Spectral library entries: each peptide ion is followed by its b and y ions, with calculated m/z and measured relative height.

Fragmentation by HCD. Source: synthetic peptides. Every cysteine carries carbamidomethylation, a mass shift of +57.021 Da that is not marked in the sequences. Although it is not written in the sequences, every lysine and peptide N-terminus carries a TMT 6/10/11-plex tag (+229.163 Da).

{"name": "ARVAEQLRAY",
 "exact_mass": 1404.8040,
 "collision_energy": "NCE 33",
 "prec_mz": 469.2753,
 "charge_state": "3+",
 "peak_list": [[442.761,999,"b6^2"],[650.362,576,"y5"],[182.081,545,"y1"],[522.303,500,"y4"],[229.158,469,"b2^2"],[499.303,409,"b7^2"],[378.732,378,"b5^2"],[253.118,318,"y2"],[779.405,318,"y6"],[850.442,257,"y7"],[301.207,197,"b1"],[949.510,167,"y8"],[314.211,136,"b4^2"],[409.219,121,"y3"],[553.309,76,"y9^2"]]}

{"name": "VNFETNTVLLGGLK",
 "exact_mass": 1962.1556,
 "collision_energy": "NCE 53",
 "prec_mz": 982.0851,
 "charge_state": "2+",
 "peak_list": [[443.282,999,"b2"],[329.239,949,"b1"],[376.276,320,"y1"],[719.393,290,"b4"],[590.350,230,"b3"],[603.403,120,"y4"],[934.483,120,"b6"],[820.440,100,"b5"],[489.360,60,"y2"],[546.381,50,"y3"],[716.487,30,"y5"],[1035.531,20,"b7"]]}

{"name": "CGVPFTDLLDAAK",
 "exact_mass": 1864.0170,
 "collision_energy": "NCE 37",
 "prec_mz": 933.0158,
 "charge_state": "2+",
 "peak_list": [[546.291,999,"b3"],[447.222,629,"b2"],[1319.741,529,"y10"],[518.350,380,"y3"],[376.276,370,"y1"],[1006.487,230,"b7"],[859.545,220,"y6"],[390.201,210,"b1"],[633.377,190,"y4"],[447.313,180,"y2"],[1347.682,150,"b10"],[746.461,120,"y5"],[1075.620,90,"y8"],[974.572,80,"y7"],[1119.571,80,"b8"],[790.412,70,"b5"],[891.460,40,"b6"],[1222.688,40,"y9"],[1232.655,40,"b9"],[1418.719,40,"b11"],[1475.831,40,"y12"],[643.344,30,"b4"],[1489.756,30,"b12"],[660.374,10,"y10^2"]]}

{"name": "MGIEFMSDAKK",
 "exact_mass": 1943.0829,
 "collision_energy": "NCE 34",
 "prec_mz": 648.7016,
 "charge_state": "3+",
 "peak_list": [[402.789,999,"y3^2"],[792.447,210,"y10^2"],[1140.527,170,"b8"],[642.873,160,"y7^2"],[660.359,160,"b4"],[707.394,140,"y8^2"],[361.211,120,"b1"],[376.276,120,"y1"],[531.316,80,"b3"],[807.427,80,"b5"],[418.232,70,"b2"],[503.818,70,"y5^2"],[569.339,60,"y6^2"],[784.914,60,"b10^2"],[460.302,50,"y4^2"],[367.270,30,"y2^2"],[763.936,30,"y9^2"],[804.571,30,"y3"],[938.468,30,"b6"],[1006.630,30,"y5"],[1025.500,20,"b7"],[733.534,10,"y2"],[1137.670,10,"y6"]]}

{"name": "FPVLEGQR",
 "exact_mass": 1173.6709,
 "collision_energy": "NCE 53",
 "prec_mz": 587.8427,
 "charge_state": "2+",
 "peak_list": [[377.239,999,"b1"],[175.119,729,"y1"],[360.199,380,"y3"],[573.360,280,"b3"],[474.291,260,"b2"],[245.124,110,"y4^2"],[798.447,80,"y7"],[602.326,60,"y5"],[303.178,50,"y2"],[489.242,50,"y4"],[701.394,40,"y6"],[686.444,30,"b4"]]}